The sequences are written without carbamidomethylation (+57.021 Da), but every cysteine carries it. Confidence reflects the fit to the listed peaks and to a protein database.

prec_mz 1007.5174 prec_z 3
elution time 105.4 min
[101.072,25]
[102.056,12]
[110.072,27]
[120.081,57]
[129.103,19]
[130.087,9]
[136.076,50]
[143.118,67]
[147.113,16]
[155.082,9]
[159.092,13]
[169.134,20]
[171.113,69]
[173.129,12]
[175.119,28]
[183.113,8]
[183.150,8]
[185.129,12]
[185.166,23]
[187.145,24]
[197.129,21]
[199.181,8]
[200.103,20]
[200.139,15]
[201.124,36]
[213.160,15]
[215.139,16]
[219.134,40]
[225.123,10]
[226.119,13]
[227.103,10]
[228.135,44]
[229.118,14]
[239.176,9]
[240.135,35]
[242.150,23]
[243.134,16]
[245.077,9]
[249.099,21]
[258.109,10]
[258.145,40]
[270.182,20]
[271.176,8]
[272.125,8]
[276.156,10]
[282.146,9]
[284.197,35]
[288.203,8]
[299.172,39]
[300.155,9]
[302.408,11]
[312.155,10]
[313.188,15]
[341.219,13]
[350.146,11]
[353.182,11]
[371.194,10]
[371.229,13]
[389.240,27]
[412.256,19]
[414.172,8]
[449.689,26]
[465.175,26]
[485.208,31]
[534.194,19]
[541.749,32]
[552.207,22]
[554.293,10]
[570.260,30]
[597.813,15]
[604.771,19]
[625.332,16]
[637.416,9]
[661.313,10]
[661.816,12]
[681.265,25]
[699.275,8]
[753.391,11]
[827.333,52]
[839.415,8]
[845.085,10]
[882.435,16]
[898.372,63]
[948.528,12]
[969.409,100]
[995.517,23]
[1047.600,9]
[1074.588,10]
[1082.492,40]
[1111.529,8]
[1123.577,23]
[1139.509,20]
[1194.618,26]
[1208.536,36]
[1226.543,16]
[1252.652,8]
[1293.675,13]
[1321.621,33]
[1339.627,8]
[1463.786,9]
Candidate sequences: {"(pyro)-QHTDSFQAALGSLPVDK(gg)AQELQAVLGLS": "99%"}
PTMs: cyclisation to pyroglutamate on the N-terminus and a diglycine remnant of ubiquitin on K17 | Elemental formula: C132H210N36O45 | Calculated monoisotopic mass: 3019.5251 Da | Share of listed intensity explained: 71% | Backbone bonds with an ion: 15 of 27 | Protein's organism: Homo sapiens
Fragment ions: 219.134 (y2), 276.156 (y3), 389.240 (y4), 249.099 (b2), 350.146 (b3), 465.175 (b4), 552.207 (b5), 699.275 (b6), 827.333 (b7), 414.172 (b7++), 898.372 (b8), 449.689 (b8++), 969.409 (b9), 485.208 (b9++), 1082.492 (b10), 541.749 (b10++), 1139.509 (b11), 570.260 (b11++), 1226.543 (b12), 1339.627 (b13), 201.124 (y2-H2O), 258.145 (y3-H2O), 371.229 (y4-H2O), 534.194 (b5-H2O), 681.265 (b6-H2O), 1208.536 (b12-H2O), 604.771 (b12-H2O++), 1321.621 (b13-H2O), 661.313 (b13-H2O++), 143.118 (int LG-CO), 169.134 (int PV-CO), 171.113 (int LG), 185.129 (int AL), 185.166 (int VL-CO), 197.129 (int PV), 200.103 (int QA), 213.160 (int VL), 215.139 (int EL-CO), 225.123 (int EL-H2O), 242.150 (int LQ), 243.134 (int EL), 258.109 (int QE), 270.182 (int VLG), 284.197 (int AVL), 299.172 (int QAV), 312.155 (int PVD), 313.188 (int LQA), 341.219 (int AVLG), 353.182 (int QEL-H2O), 371.194 (int QEL), 412.256 (int LQAV), 554.293 (int PVDK(gg)), 625.332 (int PVDK(gg)A), 753.391 (int PVDK(gg)AQ), 101.072 (imm(Q)), 102.056 (imm(E)), 110.072 (imm(H)), 120.081 (imm(F)), 661.816 (b13-H2O++ M+1)

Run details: The material is from Homo sapiens. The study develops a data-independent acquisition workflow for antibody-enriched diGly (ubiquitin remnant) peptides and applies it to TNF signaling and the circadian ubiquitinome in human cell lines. Experimental condition: strain: U2OS; material: cells; treatment: MG132 (proteasome inhibitor); dose: 10 µM; time: 4 h; medium: DMEM with 10% fetal bovine serum; extract: diGly (K-ε-GG) antibody enrichment; fraction: pool P2. Proteins were proteolysed with trypsin. For these measurements the instrument was Q Exactive and fragmentation was done by HCD.